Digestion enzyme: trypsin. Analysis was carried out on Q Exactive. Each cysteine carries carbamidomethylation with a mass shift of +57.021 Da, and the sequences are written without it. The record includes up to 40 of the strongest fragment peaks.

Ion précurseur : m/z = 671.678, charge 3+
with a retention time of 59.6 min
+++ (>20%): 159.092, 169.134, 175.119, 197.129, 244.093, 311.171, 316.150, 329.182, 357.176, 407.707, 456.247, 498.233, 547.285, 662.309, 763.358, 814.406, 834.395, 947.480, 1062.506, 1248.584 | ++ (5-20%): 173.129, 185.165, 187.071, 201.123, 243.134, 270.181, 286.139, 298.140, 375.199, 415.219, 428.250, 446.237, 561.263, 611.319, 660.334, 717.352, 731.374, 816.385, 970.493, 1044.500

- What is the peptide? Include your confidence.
  ADGLVIPVWDLATDTAAER
Estimated confidence: 0.99

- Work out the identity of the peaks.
  - 159.092: W immonium
- 169.134: int PV-CO
- 175.119: y1+
- 187.071: b2+
- 197.129: int PV
- 244.093: b3+
- 270.181: int GLV
- 286.139: int DGL
- 329.182: a4+
- 357.176: b4+
- 375.199: y3+
- 428.250: a5+
- 446.237: y4+
- 456.247: b5+
- 498.233: int PVWD
- 547.285: y5+
- 611.319: int PVWDL
- 662.309: y6+
- 763.358: y7+
- 816.385: y8-H2O+
- 834.395: y8+
- 947.480: y9+
- 1044.500: y10-H2O+
- 1062.506: y10+
- 1248.584: y11+

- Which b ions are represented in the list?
  b2, b3, b4 and b5.